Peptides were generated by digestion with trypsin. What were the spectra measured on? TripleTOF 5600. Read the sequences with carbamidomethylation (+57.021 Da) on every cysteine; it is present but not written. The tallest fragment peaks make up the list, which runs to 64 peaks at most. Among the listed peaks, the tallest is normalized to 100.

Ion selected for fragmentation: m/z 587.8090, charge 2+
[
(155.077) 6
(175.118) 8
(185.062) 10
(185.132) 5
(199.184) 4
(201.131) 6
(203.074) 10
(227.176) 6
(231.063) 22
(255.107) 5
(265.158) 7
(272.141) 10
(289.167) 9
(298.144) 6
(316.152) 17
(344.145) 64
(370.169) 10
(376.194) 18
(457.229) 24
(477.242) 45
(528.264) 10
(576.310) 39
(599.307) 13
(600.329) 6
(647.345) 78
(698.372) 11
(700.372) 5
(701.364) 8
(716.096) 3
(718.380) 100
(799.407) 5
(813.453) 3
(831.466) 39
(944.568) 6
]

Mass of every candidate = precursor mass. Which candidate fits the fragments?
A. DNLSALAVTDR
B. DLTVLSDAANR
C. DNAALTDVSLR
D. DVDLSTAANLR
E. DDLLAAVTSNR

Which one? E, DDLLAAVTSNR. Matched b and y ions stand at 1 for A, 2 for B, 1 for C, 1 for D and 16 for E.

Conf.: 0.99
Assigned peaks: 718.380 y7 | 647.345 y6 | 344.145 b3 | 477.242 y4 | 831.466 y8 | 576.310 y5 | 457.229 b4 | 231.063 b2 | 376.194 y3 | 316.152 a3 | 599.307 b6 | 698.372 b7 | 528.264 b5 | 272.141 y2-NH3 | 289.167 y2 | 175.118 y1 | 701.364 y7-NH3 | 944.568 y9 | 227.176 int(LL) | 799.407 b8 | 700.372 y7-H2O | 813.453 y8-H2O